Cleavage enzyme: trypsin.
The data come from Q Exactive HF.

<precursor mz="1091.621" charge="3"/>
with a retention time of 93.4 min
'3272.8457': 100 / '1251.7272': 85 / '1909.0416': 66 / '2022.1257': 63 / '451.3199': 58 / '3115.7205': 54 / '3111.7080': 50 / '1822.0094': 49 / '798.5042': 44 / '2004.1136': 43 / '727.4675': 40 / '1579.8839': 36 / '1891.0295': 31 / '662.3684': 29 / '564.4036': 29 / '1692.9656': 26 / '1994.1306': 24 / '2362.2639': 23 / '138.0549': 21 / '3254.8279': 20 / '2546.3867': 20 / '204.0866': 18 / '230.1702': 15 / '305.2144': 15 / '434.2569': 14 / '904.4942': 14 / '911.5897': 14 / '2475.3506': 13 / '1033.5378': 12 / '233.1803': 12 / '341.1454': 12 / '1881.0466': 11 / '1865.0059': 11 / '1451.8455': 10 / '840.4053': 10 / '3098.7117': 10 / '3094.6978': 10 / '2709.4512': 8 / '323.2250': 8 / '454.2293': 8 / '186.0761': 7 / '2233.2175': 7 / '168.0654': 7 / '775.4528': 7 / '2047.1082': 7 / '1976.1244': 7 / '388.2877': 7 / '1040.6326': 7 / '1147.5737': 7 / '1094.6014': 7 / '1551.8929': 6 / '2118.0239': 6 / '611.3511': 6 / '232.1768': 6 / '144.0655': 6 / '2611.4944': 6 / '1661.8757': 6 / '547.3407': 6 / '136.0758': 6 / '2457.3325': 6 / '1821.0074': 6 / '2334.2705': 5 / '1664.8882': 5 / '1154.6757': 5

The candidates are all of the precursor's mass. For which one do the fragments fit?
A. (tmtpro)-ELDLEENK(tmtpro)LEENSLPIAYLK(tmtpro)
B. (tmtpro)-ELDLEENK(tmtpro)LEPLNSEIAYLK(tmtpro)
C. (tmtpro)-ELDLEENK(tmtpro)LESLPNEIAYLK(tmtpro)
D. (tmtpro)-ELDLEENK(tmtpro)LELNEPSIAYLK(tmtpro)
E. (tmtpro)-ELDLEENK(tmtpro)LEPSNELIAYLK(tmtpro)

Chosen: C ((tmtpro)-ELDLEENK(tmtpro)LESLPNEIAYLK(tmtpro)). Matched ions (b and y): 21 for A, 23 for B, 27 for C, 21 for D and 21 for E.

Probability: 99%
Peak annotations:
m/z 136.0758: immonium Y
m/z 305.2144: tag ion
m/z 341.1454: PNE internal
m/z 434.2569: b1
m/z 451.3199: y1
m/z 454.2293: LPNE internal
m/z 547.3407: b2
m/z 564.4036: y2
m/z 662.3684: b3
m/z 727.4675: y3
m/z 775.4528: b4
m/z 798.5042: y4
m/z 904.4942: b5
m/z 911.5897: y5
m/z 1033.5378: b6
m/z 1040.6326: y6
m/z 1147.5737: b7
m/z 1154.6757: y7
m/z 1251.7272: y8
m/z 1451.8455: y10
m/z 1551.8929: a8
m/z 1579.8839: b8
m/z 1692.9656: b9
m/z 1822.0094: b10
m/z 1881.0466: a11
m/z 1891.0295: b11-H2O
m/z 1909.0416: b11
m/z 1994.1306: a12
m/z 2004.1136: b12-H2O
m/z 2022.1257: b12
m/z 2233.2175: b14
m/z 2334.2705: a15
m/z 2362.2639: b15
m/z 2457.3325: b16-H2O
m/z 2475.3506: b16
m/z 2546.3867: b17
m/z 2611.4944: y17
m/z 2709.4512: b18
m/z 3272.8457: precursor